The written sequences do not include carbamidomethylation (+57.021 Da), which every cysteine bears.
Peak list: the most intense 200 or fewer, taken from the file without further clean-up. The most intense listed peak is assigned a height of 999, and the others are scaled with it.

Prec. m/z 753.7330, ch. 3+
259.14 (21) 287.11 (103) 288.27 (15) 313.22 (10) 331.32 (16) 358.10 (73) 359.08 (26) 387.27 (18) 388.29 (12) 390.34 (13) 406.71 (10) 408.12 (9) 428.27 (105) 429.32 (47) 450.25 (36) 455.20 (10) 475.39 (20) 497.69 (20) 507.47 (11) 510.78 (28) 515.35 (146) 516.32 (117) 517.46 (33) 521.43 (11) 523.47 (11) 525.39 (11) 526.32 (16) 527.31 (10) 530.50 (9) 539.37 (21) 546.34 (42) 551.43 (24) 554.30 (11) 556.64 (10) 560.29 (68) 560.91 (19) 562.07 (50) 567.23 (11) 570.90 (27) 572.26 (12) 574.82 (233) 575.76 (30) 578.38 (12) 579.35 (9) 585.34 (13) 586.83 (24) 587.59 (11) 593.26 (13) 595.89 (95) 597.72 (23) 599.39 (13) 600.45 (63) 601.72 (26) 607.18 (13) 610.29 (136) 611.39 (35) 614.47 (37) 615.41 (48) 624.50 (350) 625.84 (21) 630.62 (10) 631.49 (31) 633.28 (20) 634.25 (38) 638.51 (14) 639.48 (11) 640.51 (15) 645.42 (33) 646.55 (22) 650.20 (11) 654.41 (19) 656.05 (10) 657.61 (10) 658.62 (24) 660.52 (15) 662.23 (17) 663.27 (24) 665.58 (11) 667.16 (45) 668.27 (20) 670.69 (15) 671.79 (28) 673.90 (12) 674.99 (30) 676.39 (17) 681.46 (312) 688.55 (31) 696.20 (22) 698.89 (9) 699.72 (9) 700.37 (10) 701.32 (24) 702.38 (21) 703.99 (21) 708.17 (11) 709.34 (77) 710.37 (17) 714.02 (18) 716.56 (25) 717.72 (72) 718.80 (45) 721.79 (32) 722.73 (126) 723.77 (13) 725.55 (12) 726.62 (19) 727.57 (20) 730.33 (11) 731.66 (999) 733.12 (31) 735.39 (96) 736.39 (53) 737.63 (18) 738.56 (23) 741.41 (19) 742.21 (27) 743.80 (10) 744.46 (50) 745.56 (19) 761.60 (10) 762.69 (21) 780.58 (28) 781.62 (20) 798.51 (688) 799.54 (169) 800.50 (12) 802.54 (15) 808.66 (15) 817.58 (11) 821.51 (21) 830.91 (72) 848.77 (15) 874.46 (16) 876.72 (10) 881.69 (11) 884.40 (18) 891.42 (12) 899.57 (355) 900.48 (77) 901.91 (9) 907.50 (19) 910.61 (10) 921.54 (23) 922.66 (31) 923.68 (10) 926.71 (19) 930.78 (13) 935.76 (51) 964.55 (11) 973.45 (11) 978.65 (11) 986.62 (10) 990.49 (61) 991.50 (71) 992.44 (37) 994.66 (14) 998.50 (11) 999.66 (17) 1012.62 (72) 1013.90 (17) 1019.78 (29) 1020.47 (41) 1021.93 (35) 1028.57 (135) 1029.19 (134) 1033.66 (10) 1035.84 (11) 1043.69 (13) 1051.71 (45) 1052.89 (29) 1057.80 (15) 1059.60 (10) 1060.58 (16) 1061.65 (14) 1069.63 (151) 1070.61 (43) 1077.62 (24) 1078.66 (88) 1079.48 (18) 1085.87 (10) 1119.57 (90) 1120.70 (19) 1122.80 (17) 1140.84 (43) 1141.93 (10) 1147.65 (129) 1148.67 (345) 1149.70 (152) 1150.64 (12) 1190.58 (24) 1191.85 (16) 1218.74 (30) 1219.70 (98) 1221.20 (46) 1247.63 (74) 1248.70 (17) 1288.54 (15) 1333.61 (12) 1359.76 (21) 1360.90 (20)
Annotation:
y12^2: 570.90
b11^2: 595.89
y6: 600.45
b12^2: 624.50
b6: 645.42
y7: 701.32
b14^2: 731.66
y8: 798.51
y8 M+1: 799.54
y9: 899.57
y10: 1012.62
b9: 1020.47
b20^2: 1028.57
y11: 1069.63
y11 M+1: 1070.61
b10: 1119.57
b10 M+1: 1120.70
b11: 1190.58
b12: 1247.63
b12 M+1: 1248.70
Proposed sequence: DQTDGKYVLVAGITPTPLGEGK
How sure: confident
Calculated monoisotopic mass: 2258.1794 Da
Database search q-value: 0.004
From protein: Monofunctional C1-tetrahydrofolate synthase, mitochondrial (Mthfd1l, Q3V3R1)
Species: Mus musculus
Neutral mass: 2258.177 Da
Residues the ladder does not order: D1-K6, Y7-L9, P17-E20, G21-K22

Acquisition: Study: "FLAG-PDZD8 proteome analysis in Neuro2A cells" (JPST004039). Derived from Mus musculus. Sample details: strain: Neuro2A; material: cells; extract: anti-FLAG immunoprecipitate. Protein cleavage by trypsin. These spectra were measured on LTQ Orbitrap. Low-resolution MS/MS; allow 0.5 m/z on fragment masses.